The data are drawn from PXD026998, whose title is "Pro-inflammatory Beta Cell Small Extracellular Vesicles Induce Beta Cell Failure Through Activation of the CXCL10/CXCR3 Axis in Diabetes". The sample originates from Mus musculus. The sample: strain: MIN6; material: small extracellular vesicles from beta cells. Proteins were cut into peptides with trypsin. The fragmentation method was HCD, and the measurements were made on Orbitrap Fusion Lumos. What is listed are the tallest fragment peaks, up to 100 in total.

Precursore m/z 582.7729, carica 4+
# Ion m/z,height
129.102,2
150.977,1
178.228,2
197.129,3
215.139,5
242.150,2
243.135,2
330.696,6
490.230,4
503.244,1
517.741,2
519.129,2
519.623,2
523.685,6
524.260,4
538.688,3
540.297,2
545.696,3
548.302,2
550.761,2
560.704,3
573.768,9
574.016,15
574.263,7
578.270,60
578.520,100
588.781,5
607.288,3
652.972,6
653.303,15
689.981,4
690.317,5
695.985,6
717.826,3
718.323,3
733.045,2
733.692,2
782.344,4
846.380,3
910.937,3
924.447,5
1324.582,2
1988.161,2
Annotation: y5^2+ = 330.70, y8^2+ = 524.26, y9^2+ = 588.78, y10^2+ = 653.30, y11^2+ = 717.83, y12^2+ = 782.34, y13^2+ = 846.38, y14^3+ = 607.29, y15^3+ = 652.97, y16^3+ = 695.99, b2 = 243.14, a2 = 215.14, p-18^4+ = 578.27, p-17^4+ = 578.52, y11^2+ 13C = 718.32
Possible identities: {"ELEHKQEEEEEEEERLSR": 0.99}
Modified residues: none; Chemical formula: C94H150N28O41; Calculated monoisotopic mass: 2327.0513 Da; Mass error: +4.8 ppm; Intensity explained: 70%; Bonds covered: 10 of 17; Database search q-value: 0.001; Observed mass: 2327.062 Da; Order taken from the database: E1-L2, E14-R18